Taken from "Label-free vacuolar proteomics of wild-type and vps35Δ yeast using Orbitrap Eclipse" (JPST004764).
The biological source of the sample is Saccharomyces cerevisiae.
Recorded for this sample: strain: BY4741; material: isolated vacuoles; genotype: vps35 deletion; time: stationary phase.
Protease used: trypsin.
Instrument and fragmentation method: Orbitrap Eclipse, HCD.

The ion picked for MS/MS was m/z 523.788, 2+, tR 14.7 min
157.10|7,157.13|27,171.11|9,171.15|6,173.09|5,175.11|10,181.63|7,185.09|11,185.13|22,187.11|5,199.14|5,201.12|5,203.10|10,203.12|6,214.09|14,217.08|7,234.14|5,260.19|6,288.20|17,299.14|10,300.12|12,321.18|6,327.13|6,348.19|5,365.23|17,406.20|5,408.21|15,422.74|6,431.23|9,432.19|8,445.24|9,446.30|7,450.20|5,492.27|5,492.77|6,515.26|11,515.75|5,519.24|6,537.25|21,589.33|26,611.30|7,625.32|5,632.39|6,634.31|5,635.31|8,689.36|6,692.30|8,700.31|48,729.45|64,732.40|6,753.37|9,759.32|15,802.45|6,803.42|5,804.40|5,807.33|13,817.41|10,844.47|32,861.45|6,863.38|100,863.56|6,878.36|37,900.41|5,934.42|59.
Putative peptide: TTDPSVK[Carboxymethyl]LK [favoured]
Observed mass: 1045.561 Da
Annotation: a2 at 175.11; b2-18 at 185.09; b2 at 203.10; y2 at 260.19; b3-18 at 300.12; y6^2+ at 365.23; y7^2+ at 422.74; y3 at 446.30; y5 at 632.39; y6 at 729.45; y7 at 844.47